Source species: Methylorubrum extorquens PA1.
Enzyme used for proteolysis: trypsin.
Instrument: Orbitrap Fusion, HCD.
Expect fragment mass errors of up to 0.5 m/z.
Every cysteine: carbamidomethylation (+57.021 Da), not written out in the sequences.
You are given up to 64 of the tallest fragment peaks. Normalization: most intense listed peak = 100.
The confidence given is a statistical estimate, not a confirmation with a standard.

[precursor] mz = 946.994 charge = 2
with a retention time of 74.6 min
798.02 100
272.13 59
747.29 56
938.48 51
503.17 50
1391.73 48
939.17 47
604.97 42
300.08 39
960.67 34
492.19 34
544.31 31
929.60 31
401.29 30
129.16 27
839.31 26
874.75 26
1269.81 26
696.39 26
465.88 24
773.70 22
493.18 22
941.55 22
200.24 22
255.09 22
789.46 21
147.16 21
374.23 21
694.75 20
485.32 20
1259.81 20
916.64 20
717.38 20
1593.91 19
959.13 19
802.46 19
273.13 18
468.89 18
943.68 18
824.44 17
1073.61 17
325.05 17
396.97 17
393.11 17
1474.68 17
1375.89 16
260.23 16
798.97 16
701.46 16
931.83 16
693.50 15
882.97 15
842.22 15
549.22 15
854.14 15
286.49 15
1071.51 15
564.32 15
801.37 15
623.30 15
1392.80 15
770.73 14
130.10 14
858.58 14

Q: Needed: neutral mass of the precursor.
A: Neutral mass: 1891.973 Da; formula: (m/z − 1.00728) × 2.

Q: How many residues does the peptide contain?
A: 16 residues long.

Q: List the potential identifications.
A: WLTTNGFLDKVDENLK, 0.99

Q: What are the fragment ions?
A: {"129.16": "y1-H2O", "147.16": "y1", "260.23": "y2", "272.13": "a2", "300.08": "b2", "374.23": "y3", "401.29": "b3", "503.17": "y4", "717.38": "y6", "747.29": "y13++", "802.46": "b7-H2O", "854.14": "y15++", "938.48": "precursor-H2O++", "960.67": "y8", "1073.61": "y9", "1391.73": "y12", "1392.80": "y12 M+1", "1474.68": "y13-H2O", "1593.91": "y14"}

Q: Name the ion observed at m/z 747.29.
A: That peak, m/z 747.29, is y13++: the last 13 residues (TNGFLDKVDENLK), charge 2+.